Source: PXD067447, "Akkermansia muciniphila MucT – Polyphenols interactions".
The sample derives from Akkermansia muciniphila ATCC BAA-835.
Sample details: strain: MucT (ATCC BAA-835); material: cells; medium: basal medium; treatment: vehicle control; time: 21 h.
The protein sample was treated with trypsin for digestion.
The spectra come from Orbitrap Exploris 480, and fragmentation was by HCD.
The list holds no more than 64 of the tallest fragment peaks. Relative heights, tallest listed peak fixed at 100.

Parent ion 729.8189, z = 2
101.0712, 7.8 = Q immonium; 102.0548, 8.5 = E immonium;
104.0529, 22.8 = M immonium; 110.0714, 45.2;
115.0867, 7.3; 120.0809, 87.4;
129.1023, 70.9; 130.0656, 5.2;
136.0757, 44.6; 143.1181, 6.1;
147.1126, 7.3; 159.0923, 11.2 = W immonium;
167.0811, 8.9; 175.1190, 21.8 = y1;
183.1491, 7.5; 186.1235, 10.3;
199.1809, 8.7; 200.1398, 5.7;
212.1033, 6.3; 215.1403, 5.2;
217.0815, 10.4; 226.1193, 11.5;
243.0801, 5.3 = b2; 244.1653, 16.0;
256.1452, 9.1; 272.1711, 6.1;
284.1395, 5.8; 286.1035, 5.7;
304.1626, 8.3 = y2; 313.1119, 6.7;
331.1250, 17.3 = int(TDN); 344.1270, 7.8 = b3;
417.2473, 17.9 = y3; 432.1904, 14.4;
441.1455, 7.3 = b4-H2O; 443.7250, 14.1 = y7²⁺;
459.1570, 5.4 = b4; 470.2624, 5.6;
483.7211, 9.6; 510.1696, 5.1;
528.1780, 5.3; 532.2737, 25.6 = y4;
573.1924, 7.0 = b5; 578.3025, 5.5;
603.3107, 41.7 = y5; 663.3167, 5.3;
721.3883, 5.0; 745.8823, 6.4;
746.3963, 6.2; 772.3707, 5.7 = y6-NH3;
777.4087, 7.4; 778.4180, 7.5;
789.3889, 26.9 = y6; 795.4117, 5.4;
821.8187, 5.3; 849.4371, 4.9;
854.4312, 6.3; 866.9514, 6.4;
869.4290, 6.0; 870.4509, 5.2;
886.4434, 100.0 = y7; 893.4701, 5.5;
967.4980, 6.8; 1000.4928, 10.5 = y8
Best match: (pyro)-QMTDNPWADIER 99%
Molecular formula: C62H91N17O22S
Calculated mass: 1457.6245 Da
Precursor mass error: -0.9 ppm
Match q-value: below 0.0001
Source protein: 30S ribosomal protein S1 (Amuc_0247, B2UME1)
Position in protein: 255-266
Protein's organism: Akkermansia muciniphila